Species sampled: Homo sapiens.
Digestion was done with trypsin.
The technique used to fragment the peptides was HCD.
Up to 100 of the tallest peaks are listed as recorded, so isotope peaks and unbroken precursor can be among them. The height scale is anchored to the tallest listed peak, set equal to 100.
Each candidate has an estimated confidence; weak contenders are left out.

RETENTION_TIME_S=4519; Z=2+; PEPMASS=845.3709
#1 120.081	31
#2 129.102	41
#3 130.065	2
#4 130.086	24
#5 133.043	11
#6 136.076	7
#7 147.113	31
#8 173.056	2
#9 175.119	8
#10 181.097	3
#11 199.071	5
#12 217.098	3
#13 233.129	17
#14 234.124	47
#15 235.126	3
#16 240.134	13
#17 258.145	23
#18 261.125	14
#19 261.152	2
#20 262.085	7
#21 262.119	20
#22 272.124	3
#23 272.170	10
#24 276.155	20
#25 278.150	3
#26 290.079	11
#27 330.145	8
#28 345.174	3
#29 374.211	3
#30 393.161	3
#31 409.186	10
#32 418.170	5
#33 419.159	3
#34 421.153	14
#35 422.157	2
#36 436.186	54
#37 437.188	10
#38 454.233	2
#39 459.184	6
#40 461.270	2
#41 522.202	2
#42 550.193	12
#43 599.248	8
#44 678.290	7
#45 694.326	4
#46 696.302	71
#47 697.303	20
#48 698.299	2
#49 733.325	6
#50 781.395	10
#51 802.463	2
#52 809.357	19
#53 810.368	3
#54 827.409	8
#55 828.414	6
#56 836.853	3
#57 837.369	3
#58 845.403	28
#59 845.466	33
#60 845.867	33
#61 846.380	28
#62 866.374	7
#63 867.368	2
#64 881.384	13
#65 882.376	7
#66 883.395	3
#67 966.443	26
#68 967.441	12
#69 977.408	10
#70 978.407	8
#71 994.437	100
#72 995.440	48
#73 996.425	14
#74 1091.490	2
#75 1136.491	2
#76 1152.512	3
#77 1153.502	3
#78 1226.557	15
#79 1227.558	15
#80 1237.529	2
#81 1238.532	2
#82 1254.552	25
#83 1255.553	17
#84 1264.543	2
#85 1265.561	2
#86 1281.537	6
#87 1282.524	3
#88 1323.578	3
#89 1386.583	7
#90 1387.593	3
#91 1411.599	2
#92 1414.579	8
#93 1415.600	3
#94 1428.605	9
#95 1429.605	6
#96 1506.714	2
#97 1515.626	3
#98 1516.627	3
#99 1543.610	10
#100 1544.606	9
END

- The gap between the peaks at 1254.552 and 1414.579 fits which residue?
  The gap comes to 160.027. The residue that fits is cysteine (C) with carbamidomethylation, residue mass 160.031.

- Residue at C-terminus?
  It is lysine (K).

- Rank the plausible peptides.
  NFFERDGQPYC(cam)EK (very strong, 99%)

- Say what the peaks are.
  120.081 F immonium, 129.102 y1-H2O, 130.086 y1-NH3, 133.043 C(cam) immonium, 136.076 Y immonium, 147.113 y1, 173.056 DG internal, 233.129 PY-CO internal, 234.124 a2, 235.126 a2 isotope, 258.145 y2-H2O, 261.125 PY internal, 262.085 C(cam)E-CO internal, 262.119 b2, 276.155 y2, 290.079 C(cam)E internal, 409.186 b3, 418.170 y3-H2O, 419.159 y3-NH3, 421.153 PYC(cam) internal, 422.157 PYC(cam) internal isotope, 436.186 y3, 437.188 y3 isotope, 550.193 PYC(cam)E internal, 599.248 y4, 678.290 y5-H2O, 694.326 b5, 696.302 y5, 697.303 y5 isotope, 809.357 b6, 810.368 b6 isotope, 836.853 parent-NH3++, 866.374 b7, 881.384 y7, 966.443 a8, 967.441 a8 isotope, 977.408 b8-NH3, 978.407 b8-NH3 isotope, 994.437 b8, 995.440 b8 isotope, 1091.490 b9, 1152.512 y9, 1226.557 a10, 1227.558 a10 isotope, 1237.529 b10-NH3, 1238.532 b10-NH3 isotope, 1254.552 b10, 1255.553 b10 isotope, 1281.537 y10, 1386.583 a11, 1387.593 a11 isotope, 1411.599 y11-NH3, 1414.579 b11, 1428.605 y11, 1429.605 y11 isotope, 1515.626 a12, 1516.627 a12 isotope, 1543.610 b12, 1544.606 b12 isotope

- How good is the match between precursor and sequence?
  Since the calculated m/z is 845.3699, the error works out to +1.1 ppm.